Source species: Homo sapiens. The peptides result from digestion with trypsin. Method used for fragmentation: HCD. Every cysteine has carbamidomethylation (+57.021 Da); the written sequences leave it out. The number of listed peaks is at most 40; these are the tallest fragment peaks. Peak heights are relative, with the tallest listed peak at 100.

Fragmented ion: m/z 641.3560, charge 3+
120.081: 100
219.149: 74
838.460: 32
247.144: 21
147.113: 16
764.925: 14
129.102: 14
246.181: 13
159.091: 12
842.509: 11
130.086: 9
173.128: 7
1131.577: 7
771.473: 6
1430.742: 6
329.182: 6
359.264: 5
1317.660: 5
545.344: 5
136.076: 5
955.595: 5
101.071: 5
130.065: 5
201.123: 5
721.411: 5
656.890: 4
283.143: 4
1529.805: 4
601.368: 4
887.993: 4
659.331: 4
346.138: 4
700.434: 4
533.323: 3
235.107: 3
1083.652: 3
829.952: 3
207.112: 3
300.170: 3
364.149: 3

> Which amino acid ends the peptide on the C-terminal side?
Lysine, symbol K.

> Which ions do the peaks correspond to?
- Imm-F, 120.081
- a2, 219.149
- y14++, 838.460
- b2, 247.144
- y1, 147.113
- y13++, 764.925
- y1-H2O, 129.102
- y2, 246.181
- Imm-W, 159.091
- y1-NH3, 130.086
- y3, 359.264
- y4, 545.344
- y12++, 721.411
- y11++, 656.890
- y15++, 887.993
- internal FSE-H2O, 346.138
- internal FS, 235.107
- internal FS-CO, 207.112
- internal IW, 300.170
- internal FSE, 364.149

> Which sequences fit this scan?
FVFSEVNGDRLIWLVK
Estimated probability: 99%

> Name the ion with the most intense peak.
The ion at m/z 120.081 is Imm-F, corresponding to the immonium ion of phenylalanine.

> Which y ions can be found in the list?
y1, y2, y3, y4, y11, y12, y13, y14 and y15.